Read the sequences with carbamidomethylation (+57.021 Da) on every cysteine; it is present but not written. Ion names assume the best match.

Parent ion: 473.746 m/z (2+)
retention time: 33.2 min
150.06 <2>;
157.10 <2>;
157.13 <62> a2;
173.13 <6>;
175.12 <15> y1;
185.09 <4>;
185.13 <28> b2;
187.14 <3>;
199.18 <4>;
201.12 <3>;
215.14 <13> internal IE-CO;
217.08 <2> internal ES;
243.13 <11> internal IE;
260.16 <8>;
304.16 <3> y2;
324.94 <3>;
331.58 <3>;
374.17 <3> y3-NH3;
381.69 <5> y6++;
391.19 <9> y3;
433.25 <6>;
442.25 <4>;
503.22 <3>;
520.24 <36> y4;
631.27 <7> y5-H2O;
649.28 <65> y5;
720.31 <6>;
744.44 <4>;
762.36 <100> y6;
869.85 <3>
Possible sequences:
* AIIEESER (prob. 0.99)
Mods: none | Calculated monoisotopic mass: 945.4767 Da | Intensity explained: 85% | Backbone bonds with an ion: 6 of 7 | Observed mass: 945.477 Da | Stretches of unproven order: A1-I2

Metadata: In terms of species, the sample is from Aquifex aeolicus. The sample: strain: VF5; material: cells; medium: SME mineral medium with H2/CO2 and thiosulfate; time: late exponential phase; extract: soluble fraction. Digestion protease: trypsin. Instrument used: Q Exactive. Fragmentation used: HCD.